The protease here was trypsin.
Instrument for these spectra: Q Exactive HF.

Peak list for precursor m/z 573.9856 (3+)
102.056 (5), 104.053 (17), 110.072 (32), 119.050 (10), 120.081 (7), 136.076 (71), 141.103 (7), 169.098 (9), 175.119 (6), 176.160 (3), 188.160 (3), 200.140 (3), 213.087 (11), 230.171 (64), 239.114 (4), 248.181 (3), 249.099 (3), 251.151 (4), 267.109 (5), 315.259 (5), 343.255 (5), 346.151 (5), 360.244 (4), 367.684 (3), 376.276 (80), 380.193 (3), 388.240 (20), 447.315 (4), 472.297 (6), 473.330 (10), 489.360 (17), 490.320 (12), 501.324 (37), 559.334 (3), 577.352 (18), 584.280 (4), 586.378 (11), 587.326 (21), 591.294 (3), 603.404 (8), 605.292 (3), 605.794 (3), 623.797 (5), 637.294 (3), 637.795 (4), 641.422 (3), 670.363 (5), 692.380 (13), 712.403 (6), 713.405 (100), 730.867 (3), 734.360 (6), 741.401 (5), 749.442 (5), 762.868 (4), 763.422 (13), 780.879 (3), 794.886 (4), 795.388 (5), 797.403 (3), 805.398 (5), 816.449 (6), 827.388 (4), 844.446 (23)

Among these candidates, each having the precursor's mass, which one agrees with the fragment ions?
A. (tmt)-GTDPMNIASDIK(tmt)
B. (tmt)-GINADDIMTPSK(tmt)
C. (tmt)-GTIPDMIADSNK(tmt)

Which one? C, (tmt)-GTIPDMIADSNK(tmt).

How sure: firm
Ion assignments: 104.053 [immonium M]; 213.087 [int(PD)]; 230.171 [intact tag]; 360.244 [a2+]; 376.276 [y1+]; 388.240 [b2+]; 473.330 [a3+]; 490.320 [y2+]; 501.324 [b3+]; 577.352 [y3+]; 692.380 [y4+]; 713.405 [b5+]; 763.422 [y5+]; 816.449 [a6+]; 844.446 [b6+]